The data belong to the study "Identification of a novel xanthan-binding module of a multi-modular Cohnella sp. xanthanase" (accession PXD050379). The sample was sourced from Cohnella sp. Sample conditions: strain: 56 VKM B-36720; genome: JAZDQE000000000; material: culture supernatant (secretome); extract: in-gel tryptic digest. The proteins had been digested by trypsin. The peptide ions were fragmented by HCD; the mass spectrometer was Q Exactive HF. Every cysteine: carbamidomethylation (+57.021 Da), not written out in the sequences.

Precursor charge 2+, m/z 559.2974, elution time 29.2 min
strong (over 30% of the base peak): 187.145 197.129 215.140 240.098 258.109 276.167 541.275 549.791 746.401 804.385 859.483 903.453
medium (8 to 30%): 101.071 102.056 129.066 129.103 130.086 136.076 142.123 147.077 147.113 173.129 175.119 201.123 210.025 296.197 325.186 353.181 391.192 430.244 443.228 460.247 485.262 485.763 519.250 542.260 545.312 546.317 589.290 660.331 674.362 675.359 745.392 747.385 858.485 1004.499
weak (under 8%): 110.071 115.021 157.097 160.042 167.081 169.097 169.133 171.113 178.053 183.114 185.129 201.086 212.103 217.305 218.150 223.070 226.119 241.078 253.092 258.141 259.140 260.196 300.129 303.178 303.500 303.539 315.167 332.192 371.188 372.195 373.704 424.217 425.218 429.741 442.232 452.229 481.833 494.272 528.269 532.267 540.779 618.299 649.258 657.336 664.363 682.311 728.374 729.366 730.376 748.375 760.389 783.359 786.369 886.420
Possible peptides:
1. ITVGSAEQNAK, firm, 99%
Monoisotopic mass: 1116.5775 Da | Precursor mass error: +2.5 ppm | Share of listed intensity explained: 32% | Cleavages seen: 9 of 10
Matched peaks:
- Imm-Q, 101.07
- Imm-E, 102.06
- y1-H2O, 129.10
- y1-NH3, 130.09
- y1, 147.11
- a2, 187.15
- b2-H2O, 197.13
- y2-NH3, 201.12
- b2, 215.14
- y2, 218.15
- b3-H2O, 296.20
- y3-NH3, 315.17
- y3, 332.19
- y4-NH3, 443.23
- y9 2+, 452.23
- y4, 460.25
- y5, 589.29
- y6, 660.33
- y8-H2O, 786.37
- y8, 804.39
- y9-NH3, 886.42
- y9, 903.45
- y10, 1004.50